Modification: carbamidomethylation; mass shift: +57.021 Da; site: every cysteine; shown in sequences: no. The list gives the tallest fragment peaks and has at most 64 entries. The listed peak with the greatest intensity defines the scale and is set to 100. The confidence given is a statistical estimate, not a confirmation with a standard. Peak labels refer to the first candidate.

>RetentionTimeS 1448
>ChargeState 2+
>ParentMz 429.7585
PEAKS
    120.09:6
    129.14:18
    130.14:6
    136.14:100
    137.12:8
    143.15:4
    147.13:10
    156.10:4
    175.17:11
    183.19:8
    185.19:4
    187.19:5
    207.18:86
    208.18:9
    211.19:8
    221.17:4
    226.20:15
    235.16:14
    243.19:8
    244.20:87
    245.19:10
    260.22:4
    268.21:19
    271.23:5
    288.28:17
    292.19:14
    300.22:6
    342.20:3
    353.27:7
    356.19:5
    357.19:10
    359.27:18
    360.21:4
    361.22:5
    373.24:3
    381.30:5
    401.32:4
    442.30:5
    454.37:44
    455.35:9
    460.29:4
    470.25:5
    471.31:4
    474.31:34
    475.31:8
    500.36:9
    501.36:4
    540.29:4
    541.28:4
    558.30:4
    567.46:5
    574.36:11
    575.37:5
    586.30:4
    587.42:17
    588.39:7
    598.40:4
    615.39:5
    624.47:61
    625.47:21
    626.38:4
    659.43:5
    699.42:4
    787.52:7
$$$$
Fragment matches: 147.13 [y1 +K]; 244.20 [y2 +P]; 357.19 [y3 +L]; 454.37 [y4 +P]; 567.46 [y5 +L]; 624.47 [y6 +G]; 787.52 [y7 +Y]; 235.16 [b2 +AY]; 292.19 [b3 +G]; 615.39 [b6 +LPL]; 129.14 [y1-H2O]; 226.20 [y2-H2O]; 207.18 [a2]; 587.42 [a6]; 136.14 [imm. Y]; 455.35 [y4 isotope]; 625.47 [y6 isotope]
Call: AYGLPLPK (confidence 99%)
Modifications: none
Formula: C42H67N9O10
Matched intensity: 62%
Backbone bonds with an ion: 7 of 7
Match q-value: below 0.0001
Species: Nitrosopumilus maritimus

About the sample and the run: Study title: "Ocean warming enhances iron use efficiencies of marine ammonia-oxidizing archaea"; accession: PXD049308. Sample species: Nitrosopumilus maritimus SCM1. Sample details: strain: SCM1; material: whole cells; medium: trace metal clean medium with 1 mM ammonia. Proteins were digested with trypsin. Recorded on Orbitrap Fusion. Fragment m/z values are accurate only to about 0.5.